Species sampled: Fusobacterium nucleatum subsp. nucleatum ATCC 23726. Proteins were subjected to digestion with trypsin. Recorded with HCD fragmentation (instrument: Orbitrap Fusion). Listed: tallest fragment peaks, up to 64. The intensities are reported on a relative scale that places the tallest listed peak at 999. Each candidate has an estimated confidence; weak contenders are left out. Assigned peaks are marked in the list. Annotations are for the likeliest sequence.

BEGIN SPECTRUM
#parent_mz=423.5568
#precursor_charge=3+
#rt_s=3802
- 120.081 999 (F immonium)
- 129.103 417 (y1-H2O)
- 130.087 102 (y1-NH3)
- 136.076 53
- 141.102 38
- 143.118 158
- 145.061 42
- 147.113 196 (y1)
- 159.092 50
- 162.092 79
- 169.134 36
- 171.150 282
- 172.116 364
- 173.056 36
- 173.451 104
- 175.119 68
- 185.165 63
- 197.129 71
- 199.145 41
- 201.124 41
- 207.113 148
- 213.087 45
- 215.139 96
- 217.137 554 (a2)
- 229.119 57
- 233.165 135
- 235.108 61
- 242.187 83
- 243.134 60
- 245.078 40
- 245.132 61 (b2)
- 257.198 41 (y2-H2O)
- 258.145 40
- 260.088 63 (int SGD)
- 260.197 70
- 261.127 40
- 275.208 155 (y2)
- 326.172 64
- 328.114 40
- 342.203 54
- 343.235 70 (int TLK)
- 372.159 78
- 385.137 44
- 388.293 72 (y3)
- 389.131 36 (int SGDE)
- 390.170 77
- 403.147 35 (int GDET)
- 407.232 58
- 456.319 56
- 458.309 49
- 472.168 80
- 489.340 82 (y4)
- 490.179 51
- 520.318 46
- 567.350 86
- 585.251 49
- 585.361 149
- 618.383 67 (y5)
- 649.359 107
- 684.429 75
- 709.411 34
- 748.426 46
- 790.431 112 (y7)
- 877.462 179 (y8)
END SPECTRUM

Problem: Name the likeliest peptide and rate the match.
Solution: {"MLFSGDETLKK": 0.99}
Probable co-eluting peptide: VVELM[+15.9949]IK (2+), giving 199.145 [b2], 260.197 [y2], 407.232 [y3], 520.318 [y4], 649.359 [y5], 748.426 [y6]